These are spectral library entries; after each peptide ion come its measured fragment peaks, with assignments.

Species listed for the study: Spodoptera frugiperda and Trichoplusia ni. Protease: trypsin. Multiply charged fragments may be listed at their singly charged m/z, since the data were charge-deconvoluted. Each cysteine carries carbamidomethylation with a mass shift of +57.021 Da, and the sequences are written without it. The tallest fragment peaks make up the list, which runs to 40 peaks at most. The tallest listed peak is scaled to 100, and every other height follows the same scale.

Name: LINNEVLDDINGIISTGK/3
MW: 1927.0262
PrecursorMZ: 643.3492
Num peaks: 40
199.181 21 a2
201.123 8 internal IS
204.134 12 y2
227.175 8 b2
229.093 9 internal NN
229.119 8 internal EV
231.061 6 internal DD
285.155 12 internal ING
305.182 16 y3
343.160 6 internal NEV
344.145 14 internal LDD
358.137 18 internal NNE
392.214 48 y4
440.175 7
457.201 12 internal NNEV
471.224 6 internal INNE
505.299 67 y5
553.262 11
567.280 13 b5-NH3
570.287 17
584.305 34 b5
618.390 9 y6
649.318 7
666.349 23 b6-NH3
675.404 59 y7
683.374 37 b6
719.361 13
772.425 23 y8-NH3
789.447 100 y8
796.454 6 b7
832.439 10
885.502 6 y9-NH3
902.529 7 y9
950.456 6
1009.484 8 b9-NH3
1026.511 37 b9
1115.565 14 y11-NH3
1132.583 19 y11
1245.656 7 y12
1310.657 6 b12
ID confidence: 0.99

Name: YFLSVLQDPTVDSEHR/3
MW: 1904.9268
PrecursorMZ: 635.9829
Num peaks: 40
120.081 15 immonium F
136.076 28 immonium Y
157.095 2
175.119 6 y1
185.093 3
187.108 7 internal SV
201.124 2 internal LS
226.119 2
227.066 2
231.828 2
242.151 3 internal LQ
244.093 7 internal QD
282.181 8 internal LSV-H2O
283.144 50 a2
300.154 2
300.192 7 internal LSV
311.139 22 b2
312.178 8 y2
328.187 2
357.178 7 internal LQD
413.276 3 internal LSVL
424.221 2 b3
493.252 3 b4-H2O
528.254 8 y4
531.204 2
532.208 3
539.322 2
543.148 2
643.283 17 y5
742.354 10 y6
843.401 7 y7
939.492 2
940.445 100 y8
943.815 2
1038.455 2 y9-NH3
1055.470 34 y9
1166.517 6 y10-NH3
1183.538 15 y10
1201.445 2
1296.609 8 y11
ID confidence: 0.99